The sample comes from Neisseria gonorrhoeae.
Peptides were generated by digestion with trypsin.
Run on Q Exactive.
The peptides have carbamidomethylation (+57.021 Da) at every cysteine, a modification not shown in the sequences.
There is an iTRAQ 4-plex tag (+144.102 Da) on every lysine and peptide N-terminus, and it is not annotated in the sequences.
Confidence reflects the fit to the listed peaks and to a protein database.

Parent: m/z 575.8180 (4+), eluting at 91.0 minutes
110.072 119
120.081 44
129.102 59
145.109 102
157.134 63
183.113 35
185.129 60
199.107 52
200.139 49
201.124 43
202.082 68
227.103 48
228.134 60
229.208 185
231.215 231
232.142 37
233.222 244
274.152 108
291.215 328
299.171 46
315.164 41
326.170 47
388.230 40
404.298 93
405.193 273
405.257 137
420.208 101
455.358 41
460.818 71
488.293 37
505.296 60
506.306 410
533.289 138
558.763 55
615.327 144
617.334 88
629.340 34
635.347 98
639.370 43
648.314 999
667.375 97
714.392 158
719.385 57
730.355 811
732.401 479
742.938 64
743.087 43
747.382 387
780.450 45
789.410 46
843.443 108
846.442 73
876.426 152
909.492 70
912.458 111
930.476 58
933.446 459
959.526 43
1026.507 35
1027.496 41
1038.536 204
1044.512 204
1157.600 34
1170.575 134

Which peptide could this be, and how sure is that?
EMPLDISNIAILNPETNK
Estimated probability: 99%

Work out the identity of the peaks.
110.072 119 none
120.081 44 none
129.102 59 none
145.109 102 whole tag
157.134 63 internal IA-CO
183.113 35 internal IS-H2O
185.129 60 internal IA
199.107 52 internal PE-CO
200.139 49 internal NI-CO
201.124 43 internal IS
202.082 68 internal SN
227.103 48 internal PE
228.134 60 internal NI
229.208 185 none
231.215 231 none
232.142 37 none
233.222 244 none
274.152 108 b1
291.215 328 y1
299.171 46 internal NIA
315.164 41 internal ISN
326.170 47 internal PLD
388.230 40 y2-NH3
404.298 93 none
405.193 273 b2
405.257 137 y2
420.208 101 none
455.358 41 none
460.818 71 none
488.293 37 y3-H2O
505.296 60 none
506.306 410 y3
533.289 138 none
558.763 55 none
615.327 144 b4
617.334 88 y4-H2O
629.340 34 none
635.347 98 y4
639.370 43 none
648.314 999 none
667.375 97 none
714.392 158 y5-H2O
719.385 57 none
730.355 811 b5
732.401 479 y5
742.938 64 none
743.087 43 none
747.382 387 none
780.450 45 none
789.410 46 none
843.443 108 b6
846.442 73 y6
876.426 152 none
909.492 70 none
912.458 111 b7-H2O
930.476 58 b7
933.446 459 none
959.526 43 y7
1026.507 35 b8-H2O
1027.496 41 b8-NH3
1038.536 204 none
1044.512 204 b8
1157.600 34 b9
1170.575 134 none